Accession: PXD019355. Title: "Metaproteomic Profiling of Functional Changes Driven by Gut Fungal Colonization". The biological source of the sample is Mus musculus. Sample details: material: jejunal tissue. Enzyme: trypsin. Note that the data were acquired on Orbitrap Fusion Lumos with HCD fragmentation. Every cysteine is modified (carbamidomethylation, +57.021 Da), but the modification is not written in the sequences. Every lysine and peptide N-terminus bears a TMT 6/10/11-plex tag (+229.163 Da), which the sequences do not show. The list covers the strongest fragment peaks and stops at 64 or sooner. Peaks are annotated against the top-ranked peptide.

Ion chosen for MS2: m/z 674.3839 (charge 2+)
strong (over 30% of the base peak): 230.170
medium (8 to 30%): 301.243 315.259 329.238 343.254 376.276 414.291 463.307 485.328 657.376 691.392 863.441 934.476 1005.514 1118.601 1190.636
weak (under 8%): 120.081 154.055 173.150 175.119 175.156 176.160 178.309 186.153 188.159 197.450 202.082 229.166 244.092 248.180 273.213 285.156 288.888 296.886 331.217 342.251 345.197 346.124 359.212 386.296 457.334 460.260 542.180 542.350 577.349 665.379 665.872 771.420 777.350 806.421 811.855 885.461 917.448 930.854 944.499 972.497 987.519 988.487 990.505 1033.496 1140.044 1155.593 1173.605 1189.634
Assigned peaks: y1 +K = 376.276, y2 +S = 463.307, y3 +N = 577.349, y4 +N = 691.392, y5 +D = 806.421, y6 +G = 863.441, y7 +A = 934.476, y8 +A = 1005.514, b1 +L = 343.254, b2 +A = 414.291, b3 +A = 485.328, b4 +G = 542.350, b5 +D = 657.376, b6 +N = 771.420, b7 +N = 885.461, b8 +S = 972.497, y7-NH3 = 917.448, y8-NH3 = 988.487, a1 = 315.259, a2 = 386.296, a3 = 457.334, a8 = 944.499, parent-H2O^2 = 665.379, parent-NH3^2 = 665.872, int NS = 202.082, int AGD = 244.092, intact tag = 230.170
Proposed peptide: LAAGDNNSK
Reliability: 99%
Modified residues: only the fixed ones | Molecular formula: C51[13C]8H100N14[15N]2O19 | Error: -2.0 ppm | Explained intensity: 69% | Bonds covered: 8 of 8 | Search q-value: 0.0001 | Neutral mass: 1346.753 Da | Order taken from the database: none